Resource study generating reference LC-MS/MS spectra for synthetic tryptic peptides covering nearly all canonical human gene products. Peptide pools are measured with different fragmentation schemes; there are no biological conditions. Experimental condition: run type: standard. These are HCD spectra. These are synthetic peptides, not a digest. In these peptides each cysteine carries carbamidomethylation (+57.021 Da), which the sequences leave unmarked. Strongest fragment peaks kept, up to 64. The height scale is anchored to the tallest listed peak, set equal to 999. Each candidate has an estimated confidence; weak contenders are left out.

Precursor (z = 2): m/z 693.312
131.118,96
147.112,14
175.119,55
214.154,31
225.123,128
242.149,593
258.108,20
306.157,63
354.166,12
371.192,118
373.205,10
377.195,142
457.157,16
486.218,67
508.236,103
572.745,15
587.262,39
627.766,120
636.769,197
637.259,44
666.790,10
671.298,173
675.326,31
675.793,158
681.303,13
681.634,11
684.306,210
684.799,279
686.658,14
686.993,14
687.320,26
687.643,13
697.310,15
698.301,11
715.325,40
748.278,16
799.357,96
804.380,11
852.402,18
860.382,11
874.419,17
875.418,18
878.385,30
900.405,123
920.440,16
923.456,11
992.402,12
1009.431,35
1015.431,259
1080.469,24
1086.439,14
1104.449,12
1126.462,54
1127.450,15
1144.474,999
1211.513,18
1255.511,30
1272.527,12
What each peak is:
175.12: y(1)
214.15: a(2)
225.12: b(2)-NH3
242.15: b(2)
258.11: internal-QE
306.16: y(2)
354.17: b(3)-NH3
371.19: b(3)
377.20: y(3)
486.22: b(4)
508.24: y(4)
572.75: y(9)(2+)
587.26: b(5)
627.77: y(10)-H2O(2+)
636.77: y(10)(2+)
671.30: y(5)
684.31: parent-H2O(2+)
684.80: parent-NH3(2+)
697.31: b(6)-H2O
698.30: b(6)-NH3
715.33: b(6)
799.36: y(6)
860.38: b(7)-H2O
878.39: b(7)
900.41: y(7)
992.40: b(8)-NH3
1009.43: b(8)
1015.43: y(8)
1080.47: b(9)
1126.46: y(9)-H2O
1127.45: y(9)-NH3
1144.47: y(9)
1211.51: b(10)
1255.51: y(10)-NH3
1272.53: y(10)
Top candidate: LQEDTQYMAMR, high
Chemical formula: C57H92N16O20S2
Monoisotopic mass: 1384.6115 Da
Explained intensity: 87%